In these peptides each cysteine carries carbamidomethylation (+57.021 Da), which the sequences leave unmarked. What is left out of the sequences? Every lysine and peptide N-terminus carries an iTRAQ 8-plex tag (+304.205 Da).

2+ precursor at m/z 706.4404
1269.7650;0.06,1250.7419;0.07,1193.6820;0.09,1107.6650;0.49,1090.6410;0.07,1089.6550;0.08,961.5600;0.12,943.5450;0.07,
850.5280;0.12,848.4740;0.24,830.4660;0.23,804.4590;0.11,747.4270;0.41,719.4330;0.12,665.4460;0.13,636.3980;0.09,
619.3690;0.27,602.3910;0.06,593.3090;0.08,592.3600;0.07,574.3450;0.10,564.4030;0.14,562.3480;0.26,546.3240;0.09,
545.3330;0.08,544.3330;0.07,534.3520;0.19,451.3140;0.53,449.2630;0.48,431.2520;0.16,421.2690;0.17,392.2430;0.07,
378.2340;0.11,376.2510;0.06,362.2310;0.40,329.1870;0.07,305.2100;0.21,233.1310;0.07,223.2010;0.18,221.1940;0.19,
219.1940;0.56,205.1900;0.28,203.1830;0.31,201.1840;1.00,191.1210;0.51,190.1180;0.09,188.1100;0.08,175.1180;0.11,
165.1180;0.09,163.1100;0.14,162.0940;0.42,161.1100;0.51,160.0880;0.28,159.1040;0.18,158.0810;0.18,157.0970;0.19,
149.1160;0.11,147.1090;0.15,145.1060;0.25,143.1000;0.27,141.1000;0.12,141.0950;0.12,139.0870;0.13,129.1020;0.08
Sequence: GSLGQTLK
Match probability: 0.99
Modified residues: only the fixed ones; Chemical formula: C48[13C]14H110N16[15N]2O18; Calculated mass: 1410.8656 Da; Share of listed intensity explained: 34%; Bonds covered: 7 of 7; Protein's organism: Phaeodactylum tricornutum; Measured neutral mass: 1410.866 Da; Stretches of unproven order: none
Assignments: 451.3140 y1; 449.2630 b2; 747.4270 b5; 362.2310 b1; 619.3690 b4; 562.3480 b3; 848.4740 b6; 830.4660 b6-H2O; 305.2100 whole tag; 534.3520 a3; 421.2690 a2; 431.2520 b2-H2O; 564.4030 y2; 665.4460 y3; 850.5280 y5; 961.5600 b7; 719.4330 a5; 544.3330 b3-H2O; 943.5450 b7-H2O

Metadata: Biological source: Phaeodactylum tricornutum. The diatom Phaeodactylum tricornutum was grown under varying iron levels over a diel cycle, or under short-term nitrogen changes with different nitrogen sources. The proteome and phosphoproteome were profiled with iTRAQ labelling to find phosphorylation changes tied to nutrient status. Sample conditions: material: cells. The proteins underwent trypsin digestion. What were the spectra measured on? LTQ Orbitrap Velos.